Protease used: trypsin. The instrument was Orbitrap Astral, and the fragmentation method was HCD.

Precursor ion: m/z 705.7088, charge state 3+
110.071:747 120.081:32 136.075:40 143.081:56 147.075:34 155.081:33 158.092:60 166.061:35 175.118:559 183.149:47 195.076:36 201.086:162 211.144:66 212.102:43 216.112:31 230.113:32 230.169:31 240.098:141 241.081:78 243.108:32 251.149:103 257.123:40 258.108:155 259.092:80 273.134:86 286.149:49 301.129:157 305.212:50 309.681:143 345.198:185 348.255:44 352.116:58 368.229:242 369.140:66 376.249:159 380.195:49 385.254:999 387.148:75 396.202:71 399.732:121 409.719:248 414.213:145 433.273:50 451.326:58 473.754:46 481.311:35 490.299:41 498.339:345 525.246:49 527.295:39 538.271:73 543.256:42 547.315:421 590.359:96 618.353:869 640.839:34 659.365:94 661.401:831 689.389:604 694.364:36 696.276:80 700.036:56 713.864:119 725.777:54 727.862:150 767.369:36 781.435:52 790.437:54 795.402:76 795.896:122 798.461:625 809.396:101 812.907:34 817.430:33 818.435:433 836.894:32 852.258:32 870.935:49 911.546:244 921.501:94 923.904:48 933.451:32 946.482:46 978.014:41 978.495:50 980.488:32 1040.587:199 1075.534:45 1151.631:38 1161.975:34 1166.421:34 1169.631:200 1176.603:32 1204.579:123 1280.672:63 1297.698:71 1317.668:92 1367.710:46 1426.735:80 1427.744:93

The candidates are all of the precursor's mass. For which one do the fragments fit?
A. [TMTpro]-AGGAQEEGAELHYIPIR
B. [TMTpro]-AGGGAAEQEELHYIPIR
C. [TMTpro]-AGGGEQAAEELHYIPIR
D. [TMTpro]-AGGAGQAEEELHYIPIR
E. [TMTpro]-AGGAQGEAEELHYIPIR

Choice B, [TMTpro]-AGGGAAEQEELHYIPIR.

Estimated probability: 0.99
Labelled peaks:
y1 +R 175.12
y3 +PI 385.25
y4 +I 498.34
y5 +Y 661.40
y6 +H 798.46
y6^2 399.73
y7 +L 911.55
y8 +E 1040.59
y9 +E 1169.63
y10 +Q 1297.70
y11 +E 1426.74
y11^2 713.86
b1 +[TMTpro]-A 376.25
b2 +G 433.27
b3 +G 490.30
b4 +G 547.32
b5 +A 618.35
b6 +A 689.39
b7 +E 818.44
b8 +Q 946.48
b9 +E 1075.53
b10 +E 1204.58
b11 +L 1317.67
b12^2 +H 727.86
b13^2 +Y 809.40
y1-NH3 158.09
y3-NH3 368.23
y4-NH3 481.31
y6-NH3 781.44
y9-H2O 1151.63
y10-NH3 1280.67
y10-NH3^2 640.84
a1 348.26
a5 590.36
a7 790.44
p-NH3^3 700.04
internal AA 143.08
internal IP-CO 183.15
internal AE 201.09
internal IP 211.14
internal EQ-CO 230.11
internal EQ-H2O 240.10
internal EE-H2O 241.08
internal GGGA 243.11
internal LH 251.15
internal GGAA 257.12
internal EQ 258.11
internal EE 259.09
internal HY-CO 273.13
internal HY 301.13
internal EQE-H2O 369.14
internal ELH 380.20
internal EQE 387.15
internal LHY 414.21
internal LHYI 527.30
internal ELHY 543.26
imm. H 110.07
imm. Y 136.08
tag ion 305.21
y11 iso1 1427.74